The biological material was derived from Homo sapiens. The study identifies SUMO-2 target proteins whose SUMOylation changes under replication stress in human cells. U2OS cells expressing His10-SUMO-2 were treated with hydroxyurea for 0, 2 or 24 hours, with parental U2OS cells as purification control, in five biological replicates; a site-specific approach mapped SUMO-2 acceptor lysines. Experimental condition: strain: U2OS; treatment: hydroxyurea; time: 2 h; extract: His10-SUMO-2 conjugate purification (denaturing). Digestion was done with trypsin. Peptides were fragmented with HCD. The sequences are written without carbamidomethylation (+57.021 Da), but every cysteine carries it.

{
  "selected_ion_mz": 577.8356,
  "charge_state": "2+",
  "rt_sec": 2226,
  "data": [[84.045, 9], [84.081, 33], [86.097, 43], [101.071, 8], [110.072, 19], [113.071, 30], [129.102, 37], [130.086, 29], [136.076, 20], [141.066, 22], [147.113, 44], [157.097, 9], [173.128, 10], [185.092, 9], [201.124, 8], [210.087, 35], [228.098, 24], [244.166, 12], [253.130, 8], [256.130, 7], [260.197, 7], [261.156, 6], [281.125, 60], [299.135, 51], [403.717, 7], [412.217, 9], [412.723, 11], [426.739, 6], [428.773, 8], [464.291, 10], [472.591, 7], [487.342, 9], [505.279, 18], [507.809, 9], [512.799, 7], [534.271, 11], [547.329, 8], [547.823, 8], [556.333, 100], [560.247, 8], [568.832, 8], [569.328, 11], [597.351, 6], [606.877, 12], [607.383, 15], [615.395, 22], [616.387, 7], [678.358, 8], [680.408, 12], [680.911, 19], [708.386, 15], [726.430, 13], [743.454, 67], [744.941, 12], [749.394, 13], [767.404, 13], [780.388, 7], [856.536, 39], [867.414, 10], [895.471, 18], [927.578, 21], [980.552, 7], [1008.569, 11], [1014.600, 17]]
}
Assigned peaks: imm(Q-NH3) at 84.045; imm(K-NH3) at 84.081; imm(L/I) at 86.097; imm(Q) at 101.071; a1 at 113.071; y1-H2O at 129.102; y1-NH3 at 130.086; b1 at 141.066; y1 at 147.113; b2-H2O at 210.087; b2 at 228.098; y2 at 260.197; b3-H2O at 281.125; b3 at 299.135; b7-H2O²⁺ at 403.717; b4 at 412.217; b7²⁺ at 412.723; y7²⁺ at 428.773; y8²⁺ at 464.291; y9²⁺ at 507.809; parent-H2O²⁺ at 568.832; parent-NH3²⁺ at 569.328; y5 at 615.395; y6-NH3 at 726.430; y6 at 743.454; y7 at 856.536; b8 at 895.471; y8 at 927.578; y9 at 1014.600
Best candidate: (+43.01)-PSAIQQRAIK [0.99]
PTMs: carbamylation on the N-terminus
Chemical formula: C49H87N17O15
Error: -0.1 ppm
Share of listed intensity explained: 61%
Protein: Eukaryotic initiation factor 4A-III (EIF4A3, P38919)
Organism: Homo sapiens
Neutral mass: 1153.657 Da